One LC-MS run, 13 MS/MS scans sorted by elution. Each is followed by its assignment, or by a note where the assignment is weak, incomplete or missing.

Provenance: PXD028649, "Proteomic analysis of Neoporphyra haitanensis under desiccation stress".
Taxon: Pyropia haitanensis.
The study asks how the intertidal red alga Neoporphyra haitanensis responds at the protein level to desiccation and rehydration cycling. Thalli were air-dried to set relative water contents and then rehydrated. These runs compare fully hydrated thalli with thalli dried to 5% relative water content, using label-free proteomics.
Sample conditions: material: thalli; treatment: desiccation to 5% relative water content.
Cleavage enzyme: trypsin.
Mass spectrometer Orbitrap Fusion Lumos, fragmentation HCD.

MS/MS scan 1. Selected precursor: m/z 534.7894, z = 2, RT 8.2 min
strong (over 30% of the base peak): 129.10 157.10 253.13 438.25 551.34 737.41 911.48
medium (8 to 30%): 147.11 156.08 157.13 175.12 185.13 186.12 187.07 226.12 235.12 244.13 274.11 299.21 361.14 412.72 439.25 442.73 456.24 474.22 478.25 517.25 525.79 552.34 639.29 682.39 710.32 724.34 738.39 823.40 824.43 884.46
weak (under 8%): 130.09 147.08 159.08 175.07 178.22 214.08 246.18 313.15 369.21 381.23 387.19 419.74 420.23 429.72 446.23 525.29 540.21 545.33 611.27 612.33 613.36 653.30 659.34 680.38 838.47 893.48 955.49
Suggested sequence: LASN(deam)HEAVVK
ID confidence: high, 95%
Theoretical neutral mass: 1067.5611 Da
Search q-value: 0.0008
Order not fixed by the main ion series: S3-N4
Matched peaks: 129.10: y1-H2O, 130.09: y1-NH3, 147.11: y1, 157.13: a2, 185.13: b2, 246.18: y2, 387.19: b4, 442.73: y8²⁺, 478.25: y9²⁺, 525.79: precursor-H2O²⁺, 545.33: y5, 653.30: b6, 682.39: y6, 724.34: b7, 823.40: b8, 884.46: y8, 955.49: y9

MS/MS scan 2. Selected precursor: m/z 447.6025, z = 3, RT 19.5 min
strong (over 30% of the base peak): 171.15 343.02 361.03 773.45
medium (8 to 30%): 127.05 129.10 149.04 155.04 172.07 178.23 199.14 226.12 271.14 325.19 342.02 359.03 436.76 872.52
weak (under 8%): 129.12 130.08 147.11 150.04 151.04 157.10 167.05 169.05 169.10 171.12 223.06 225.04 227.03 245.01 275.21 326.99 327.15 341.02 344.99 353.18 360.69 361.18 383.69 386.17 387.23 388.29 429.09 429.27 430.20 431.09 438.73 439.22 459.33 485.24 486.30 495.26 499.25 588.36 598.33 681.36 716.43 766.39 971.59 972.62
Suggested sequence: none found

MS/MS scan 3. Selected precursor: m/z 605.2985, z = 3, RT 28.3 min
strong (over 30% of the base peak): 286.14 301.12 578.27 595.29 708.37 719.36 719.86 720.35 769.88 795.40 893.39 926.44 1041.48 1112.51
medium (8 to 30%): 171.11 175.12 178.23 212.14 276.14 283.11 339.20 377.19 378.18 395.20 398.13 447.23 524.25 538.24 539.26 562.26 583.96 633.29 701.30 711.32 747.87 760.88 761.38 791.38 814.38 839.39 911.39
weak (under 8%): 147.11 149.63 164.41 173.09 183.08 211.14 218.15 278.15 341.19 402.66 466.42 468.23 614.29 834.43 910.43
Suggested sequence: M(ox)KTPITEAIASADSQGR with a sodium ion in place of a proton (+21.982 Da) (unlocalised)
ID confidence: high, 90%
Matched peaks: 175.12: y1, 212.14: b2-CH4SO, 276.14: b2, 377.19: b3, 447.23: y4, 539.26: b10-NH3²⁺, 562.26: y5, 583.96: precursor-CH4SO³⁺, 614.29: y12²⁺, 633.29: y6, 719.36: y14²⁺, 719.86: y14²⁺ 13C, 760.88: y15-H2O²⁺, 761.38: y15-H2O²⁺ 13C, 769.88: y15²⁺, 791.38: y8, 839.39: b7, 893.39: b8-NH3, 910.43: b8

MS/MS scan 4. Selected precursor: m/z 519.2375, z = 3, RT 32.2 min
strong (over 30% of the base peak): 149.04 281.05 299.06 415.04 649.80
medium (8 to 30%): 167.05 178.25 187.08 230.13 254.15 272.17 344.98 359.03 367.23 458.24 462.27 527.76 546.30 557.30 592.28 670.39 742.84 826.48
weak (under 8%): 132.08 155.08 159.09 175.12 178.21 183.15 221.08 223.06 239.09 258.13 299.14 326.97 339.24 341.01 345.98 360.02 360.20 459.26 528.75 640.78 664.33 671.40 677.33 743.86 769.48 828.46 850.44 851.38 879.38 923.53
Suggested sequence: AWDEGVAQMSVGQR + a sodium ion in place of a proton (+21.982 Da) (site open)
ID confidence: high, 90%
Matched peaks: 159.09: imm. W, 175.12: y1, 230.13: a2, 258.13: b2, 360.20: y3, 546.30: y5, 592.28: y11²⁺, 640.78: y12-H2O²⁺, 649.80: y12²⁺, 677.33: y6, 742.84: y13²⁺, 879.38: b8

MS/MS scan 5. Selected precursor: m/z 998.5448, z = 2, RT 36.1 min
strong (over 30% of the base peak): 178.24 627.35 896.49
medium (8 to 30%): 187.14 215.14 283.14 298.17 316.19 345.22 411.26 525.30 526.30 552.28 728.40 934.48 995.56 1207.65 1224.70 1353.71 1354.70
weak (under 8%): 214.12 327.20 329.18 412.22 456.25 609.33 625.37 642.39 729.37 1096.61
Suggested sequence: TLTLNVEQTVPATPGQPTK as its M+1 isotope
ID confidence: very high, 99%
Theoretical neutral mass: 1994.0684 Da
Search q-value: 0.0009
Order not fixed by the main ion series: T1-L2, L4-V6, E7-Q8, P11-A12, P14-Q16, P17-K19
Matched peaks: 187.14: a2, 214.12: int. NV, 215.14: b2, 283.14: int. PGQ, 298.17: b3-H2O, 316.19: b3, 327.20: y3-H2O, 345.22: y3, 411.26: b4-H2O, 456.25: y4-NH3, 525.30: b5-H2O, 526.30: b5-NH3, 552.28: int. PATPGQ, 609.33: y6-H2O, 625.37: b6-NH3, 627.35: y6, 642.39: b6, 728.40: y7, 896.49: y9, 995.56: y10, 1096.61: y11, 1207.65: y12-NH3, 1353.71: y13

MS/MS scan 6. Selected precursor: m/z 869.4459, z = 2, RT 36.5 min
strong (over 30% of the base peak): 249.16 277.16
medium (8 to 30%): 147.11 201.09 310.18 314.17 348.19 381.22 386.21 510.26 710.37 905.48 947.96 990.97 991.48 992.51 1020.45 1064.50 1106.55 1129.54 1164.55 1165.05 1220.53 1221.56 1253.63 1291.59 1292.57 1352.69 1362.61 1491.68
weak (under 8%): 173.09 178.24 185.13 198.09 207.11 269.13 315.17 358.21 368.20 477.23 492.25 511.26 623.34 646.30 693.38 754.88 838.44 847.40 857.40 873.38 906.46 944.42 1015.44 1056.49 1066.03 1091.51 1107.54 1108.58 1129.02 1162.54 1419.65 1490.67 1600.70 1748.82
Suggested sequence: VAGSAVFNSPDYAQAIK
ID confidence: very high, 99%
Theoretical neutral mass: 1736.8733 Da
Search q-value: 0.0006
Order not fixed by the main ion series: V1-S4, P10-I16
Matched peaks: 147.11: y1, 315.17: b4, 358.21: a5, 386.21: b5, 905.48: y8, 992.51: y9, 1106.55: y10, 1253.63: y11, 1352.69: y12

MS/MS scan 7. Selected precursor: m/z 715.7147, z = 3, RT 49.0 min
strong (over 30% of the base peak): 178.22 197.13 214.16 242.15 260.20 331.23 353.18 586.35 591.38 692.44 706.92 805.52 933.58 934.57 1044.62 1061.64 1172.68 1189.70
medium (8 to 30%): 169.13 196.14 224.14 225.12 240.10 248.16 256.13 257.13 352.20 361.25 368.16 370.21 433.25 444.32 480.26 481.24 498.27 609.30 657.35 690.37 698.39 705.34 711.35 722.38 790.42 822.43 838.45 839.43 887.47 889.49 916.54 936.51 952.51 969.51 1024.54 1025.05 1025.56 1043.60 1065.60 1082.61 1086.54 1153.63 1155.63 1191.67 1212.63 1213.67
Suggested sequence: PGTITPHTQFEAEVYILTK
ID confidence: low, 50%
Matched peaks: 248.16: y2, 256.13: b3, 361.25: y3, 433.25: y7²⁺, 705.34: b13²⁺, 838.45: y14²⁺, 936.51: y16-H2O²⁺, 1024.54: y18²⁺, 1025.05: y18²⁺ 13C, 1065.60: y9, 1212.63: y10

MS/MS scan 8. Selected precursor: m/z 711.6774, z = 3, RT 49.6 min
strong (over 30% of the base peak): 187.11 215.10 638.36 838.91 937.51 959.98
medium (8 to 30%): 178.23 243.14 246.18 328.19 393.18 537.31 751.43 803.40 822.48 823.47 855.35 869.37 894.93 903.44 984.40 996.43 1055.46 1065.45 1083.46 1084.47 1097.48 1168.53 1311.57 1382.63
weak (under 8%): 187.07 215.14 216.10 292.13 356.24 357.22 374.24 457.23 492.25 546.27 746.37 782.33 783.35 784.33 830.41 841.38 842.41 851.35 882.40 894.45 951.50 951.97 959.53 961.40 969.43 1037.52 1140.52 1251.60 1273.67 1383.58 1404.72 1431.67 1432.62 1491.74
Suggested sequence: none found

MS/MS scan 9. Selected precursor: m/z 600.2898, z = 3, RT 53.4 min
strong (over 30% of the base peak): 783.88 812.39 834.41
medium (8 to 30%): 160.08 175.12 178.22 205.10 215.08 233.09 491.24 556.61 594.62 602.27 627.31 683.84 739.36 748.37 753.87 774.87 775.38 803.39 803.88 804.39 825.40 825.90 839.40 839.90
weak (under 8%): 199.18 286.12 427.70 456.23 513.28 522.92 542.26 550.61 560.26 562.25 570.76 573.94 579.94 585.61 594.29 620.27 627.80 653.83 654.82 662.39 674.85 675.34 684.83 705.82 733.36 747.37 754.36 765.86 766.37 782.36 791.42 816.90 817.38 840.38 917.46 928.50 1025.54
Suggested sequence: unidentified

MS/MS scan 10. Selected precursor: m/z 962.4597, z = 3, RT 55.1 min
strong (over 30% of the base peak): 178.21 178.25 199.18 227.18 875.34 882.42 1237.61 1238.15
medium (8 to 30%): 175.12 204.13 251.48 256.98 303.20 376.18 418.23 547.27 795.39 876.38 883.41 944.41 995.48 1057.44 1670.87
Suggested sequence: LIVMYDDNHISIDGSTDISFTEDVGK as its M+1 isotope
ID confidence: high, 90%
Theoretical neutral mass: 2883.3484 Da
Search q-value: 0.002
Order not fixed by the main ion series: V3-D17, F20-T21, G25-K26
Matched peaks: 199.18: a2, 204.13: y2, 227.18: b2, 303.20: y3, 418.23: y4, 547.27: y5, 795.39: y7, 882.42: y8, 883.41: y17-H2O²⁺, 995.48: y9

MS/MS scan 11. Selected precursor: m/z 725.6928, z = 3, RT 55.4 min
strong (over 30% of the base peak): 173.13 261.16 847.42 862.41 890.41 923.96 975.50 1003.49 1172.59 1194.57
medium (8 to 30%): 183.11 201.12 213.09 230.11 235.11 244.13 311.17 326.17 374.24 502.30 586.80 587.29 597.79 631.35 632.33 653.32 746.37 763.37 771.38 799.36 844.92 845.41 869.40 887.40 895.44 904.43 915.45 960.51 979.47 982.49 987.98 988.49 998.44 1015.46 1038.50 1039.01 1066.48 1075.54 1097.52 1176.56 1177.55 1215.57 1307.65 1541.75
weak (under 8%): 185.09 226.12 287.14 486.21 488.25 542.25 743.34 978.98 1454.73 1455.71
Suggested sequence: VTQGTFSFLPDLTDEQINK with a sodium ion in place of a proton (+21.982 Da) (unlocalised)
ID confidence: high, 90%
Matched peaks: 173.13: a2, 183.11: b2-H2O, 201.12: b2, 230.11: int. TQ, 235.11: int. FS, 244.13: y2-NH3, 261.16: y2, 287.14: int. TQG, 311.17: b3-H2O, 374.24: y3, 502.30: y4, 597.79: y10²⁺, 631.35: y5, 746.37: y6, 771.38: y13²⁺, 844.92: y14²⁺, 847.42: y7, 895.44: y15²⁺, 915.45: y16-NH3²⁺, 923.96: y16²⁺, 960.51: y8, 978.98: y17-H2O²⁺, 979.47: y17-NH3²⁺, 987.98: y17²⁺, 988.49: y17²⁺ 13C, 1038.50: y18²⁺, 1039.01: y18²⁺ 13C, 1097.52: y9, 1176.56: y10-H2O, 1177.55: y10-NH3, 1194.57: y10, 1215.57: b11, 1307.65: y11, 1454.73: y12, 1541.75: y13

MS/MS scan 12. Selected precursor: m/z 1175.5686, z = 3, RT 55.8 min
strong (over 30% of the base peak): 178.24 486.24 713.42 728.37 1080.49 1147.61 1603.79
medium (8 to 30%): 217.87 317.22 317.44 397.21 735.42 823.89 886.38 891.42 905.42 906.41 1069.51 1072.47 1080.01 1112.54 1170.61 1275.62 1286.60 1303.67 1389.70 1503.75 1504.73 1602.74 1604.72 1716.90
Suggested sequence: VRDDGGKPYVTDNDNYIVDLYFTEPIADAVK plus a sodium ion in place of a proton (+21.982 Da), site not determined
ID confidence: low, 40%
Matched peaks: 317.22: y3, 486.24: b4, 713.42: y7, 728.37: b7, 823.89: b15²⁺, 905.42: b16²⁺, 1112.54: y10, 1170.61: b11-H2O, 1275.62: y11, 1286.60: b12-NH3, 1503.75: y13, 1604.72: b28²⁺

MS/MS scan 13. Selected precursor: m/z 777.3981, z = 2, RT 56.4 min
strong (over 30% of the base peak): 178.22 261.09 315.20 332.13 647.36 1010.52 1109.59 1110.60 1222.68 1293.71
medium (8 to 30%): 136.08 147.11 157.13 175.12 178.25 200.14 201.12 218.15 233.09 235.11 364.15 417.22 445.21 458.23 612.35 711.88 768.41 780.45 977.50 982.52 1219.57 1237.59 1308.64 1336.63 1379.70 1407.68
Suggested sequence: MEAIVDDVLQTVAK + a sodium ion in place of a proton (+21.982 Da) (site open)
ID confidence: high, 90%
Matched peaks: 147.11: y1, 201.12: y2-NH3, 218.15: y2, 233.09: a2, 261.09: b2, 332.13: b3, 445.21: b4, 647.36: y12²⁺, 711.88: y13²⁺, 1010.52: y9, 1109.59: y10, 1219.57: b11-H2O, 1222.68: y11, 1237.59: b11, 1293.71: y12, 1336.63: b12, 1407.68: b13